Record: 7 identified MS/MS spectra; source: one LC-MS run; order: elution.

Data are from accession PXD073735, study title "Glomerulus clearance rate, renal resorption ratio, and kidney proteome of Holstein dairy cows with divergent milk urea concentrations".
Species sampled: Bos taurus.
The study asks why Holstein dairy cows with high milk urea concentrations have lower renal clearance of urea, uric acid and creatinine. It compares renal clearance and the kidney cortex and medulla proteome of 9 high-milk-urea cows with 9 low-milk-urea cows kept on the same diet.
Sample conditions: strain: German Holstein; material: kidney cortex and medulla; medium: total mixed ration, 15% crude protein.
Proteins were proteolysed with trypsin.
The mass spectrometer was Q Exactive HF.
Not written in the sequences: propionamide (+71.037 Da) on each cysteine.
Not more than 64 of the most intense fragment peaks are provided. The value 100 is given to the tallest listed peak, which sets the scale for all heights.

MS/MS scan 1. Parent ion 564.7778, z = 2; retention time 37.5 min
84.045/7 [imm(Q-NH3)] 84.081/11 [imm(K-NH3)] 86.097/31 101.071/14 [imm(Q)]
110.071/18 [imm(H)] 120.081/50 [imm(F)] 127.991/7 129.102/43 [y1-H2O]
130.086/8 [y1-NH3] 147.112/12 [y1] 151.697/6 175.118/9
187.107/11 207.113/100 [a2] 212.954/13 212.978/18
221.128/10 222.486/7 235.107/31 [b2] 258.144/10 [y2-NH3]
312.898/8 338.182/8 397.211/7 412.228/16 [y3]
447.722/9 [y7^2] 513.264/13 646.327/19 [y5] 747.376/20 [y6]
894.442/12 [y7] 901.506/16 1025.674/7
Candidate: SFFTAYHQK, firm
Monoisotopic mass: 1127.5400 Da
Observed mass: 1127.541 Da

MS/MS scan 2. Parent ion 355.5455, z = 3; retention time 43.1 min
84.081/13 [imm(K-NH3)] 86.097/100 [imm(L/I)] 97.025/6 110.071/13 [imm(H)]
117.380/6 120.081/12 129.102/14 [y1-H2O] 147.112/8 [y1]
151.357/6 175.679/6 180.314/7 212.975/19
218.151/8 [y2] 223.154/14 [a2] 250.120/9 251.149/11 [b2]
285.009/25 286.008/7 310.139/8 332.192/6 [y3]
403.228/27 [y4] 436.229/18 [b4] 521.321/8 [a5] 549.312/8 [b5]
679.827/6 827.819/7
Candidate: HIANLLANAK, firm
Monoisotopic mass: 1063.6138 Da
Observed mass: 1063.615 Da

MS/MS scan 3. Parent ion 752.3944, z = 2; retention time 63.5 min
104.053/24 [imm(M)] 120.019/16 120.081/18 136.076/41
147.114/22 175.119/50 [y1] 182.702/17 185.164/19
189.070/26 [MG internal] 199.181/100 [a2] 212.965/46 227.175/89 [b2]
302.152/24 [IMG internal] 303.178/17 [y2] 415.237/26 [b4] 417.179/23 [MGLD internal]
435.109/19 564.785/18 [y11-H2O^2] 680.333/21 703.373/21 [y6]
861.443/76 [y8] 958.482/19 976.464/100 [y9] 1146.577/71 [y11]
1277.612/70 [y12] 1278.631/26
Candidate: LIMGLDGTTEGLQR, firm
Monoisotopic mass: 1502.7763 Da
Observed mass: 1502.774 Da

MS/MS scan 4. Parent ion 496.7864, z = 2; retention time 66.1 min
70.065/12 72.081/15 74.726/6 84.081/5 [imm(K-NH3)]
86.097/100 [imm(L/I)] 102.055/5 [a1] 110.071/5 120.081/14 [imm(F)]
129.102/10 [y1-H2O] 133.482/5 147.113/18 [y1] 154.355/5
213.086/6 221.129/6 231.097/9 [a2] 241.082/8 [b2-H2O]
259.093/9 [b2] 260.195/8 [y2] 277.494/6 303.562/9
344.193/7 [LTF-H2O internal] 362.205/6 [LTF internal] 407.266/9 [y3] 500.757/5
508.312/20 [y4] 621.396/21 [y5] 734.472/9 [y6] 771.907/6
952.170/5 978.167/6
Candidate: EEILTFIK, firm
Monoisotopic mass: 991.5590 Da
Observed mass: 991.558 Da

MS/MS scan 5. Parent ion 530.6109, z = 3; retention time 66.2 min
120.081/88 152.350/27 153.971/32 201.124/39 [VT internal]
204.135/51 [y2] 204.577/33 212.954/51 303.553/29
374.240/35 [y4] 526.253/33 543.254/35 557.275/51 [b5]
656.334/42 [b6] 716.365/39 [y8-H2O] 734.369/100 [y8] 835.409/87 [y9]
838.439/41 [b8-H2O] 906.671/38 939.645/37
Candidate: LGEWAVVTGSTDGIGK, good
Monoisotopic mass: 1588.8097 Da
Observed mass: 1588.811 Da

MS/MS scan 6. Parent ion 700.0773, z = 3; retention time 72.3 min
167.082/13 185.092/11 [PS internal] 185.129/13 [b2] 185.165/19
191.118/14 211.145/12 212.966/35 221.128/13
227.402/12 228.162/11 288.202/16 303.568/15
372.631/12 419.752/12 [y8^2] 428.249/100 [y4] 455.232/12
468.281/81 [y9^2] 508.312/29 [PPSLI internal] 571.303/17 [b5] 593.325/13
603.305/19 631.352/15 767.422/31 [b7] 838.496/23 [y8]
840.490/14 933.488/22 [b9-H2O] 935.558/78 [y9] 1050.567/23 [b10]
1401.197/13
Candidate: ALEKEPVPSVLPPSLIPPSK, good
Monoisotopic mass: 2097.2085 Da
Observed mass: 2097.210 Da

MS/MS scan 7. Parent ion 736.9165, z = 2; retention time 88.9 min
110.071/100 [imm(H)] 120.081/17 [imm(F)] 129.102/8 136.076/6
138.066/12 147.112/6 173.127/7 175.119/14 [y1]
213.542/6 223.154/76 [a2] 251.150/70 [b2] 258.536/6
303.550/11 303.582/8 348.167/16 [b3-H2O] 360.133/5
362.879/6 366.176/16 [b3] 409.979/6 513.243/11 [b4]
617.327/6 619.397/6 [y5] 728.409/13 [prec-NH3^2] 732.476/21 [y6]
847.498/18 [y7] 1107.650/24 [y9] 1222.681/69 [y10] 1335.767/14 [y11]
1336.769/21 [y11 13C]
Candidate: HLDFLDILLFAR, firm
Monoisotopic mass: 1471.8187 Da
Observed mass: 1471.818 Da